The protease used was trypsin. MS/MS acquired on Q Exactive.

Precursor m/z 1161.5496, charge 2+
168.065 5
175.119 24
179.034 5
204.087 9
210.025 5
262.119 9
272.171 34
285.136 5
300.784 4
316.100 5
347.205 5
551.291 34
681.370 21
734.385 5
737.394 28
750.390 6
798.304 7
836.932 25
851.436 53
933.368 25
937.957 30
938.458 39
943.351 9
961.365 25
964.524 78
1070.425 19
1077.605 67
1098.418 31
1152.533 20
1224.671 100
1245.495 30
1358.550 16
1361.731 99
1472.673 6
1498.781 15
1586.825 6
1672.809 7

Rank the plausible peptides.
FNADSDSSHHFILNSVGFATR
Confidence: high, 99%

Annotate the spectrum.
| m/z | ion |
|---|---|
| 175.119 | y1 |
| 347.205 | y3 |
| 551.291 | y5 |
| 737.394 | y7 |
| 851.436 | y8 |
| 964.524 | y9 |
| 1077.605 | y10 |
| 1224.671 | y11 |
| 1361.731 | y12 |
| 681.370 | y12^2+ |
| 1498.781 | y13 |
| 836.932 | y15^2+ |
| 937.957 | y17^2+ |
| 262.119 | b2 |
| 961.365 | b9 |
| 1098.418 | b10 |
| 1245.495 | b11 |
| 943.351 | b9-18 |
| 933.368 | a9 |
| 1070.425 | a10 |
| 1152.533 | prec-18^2+ |
| 285.136 | internal-HF |
| 938.458 | y17^2+ M+1 |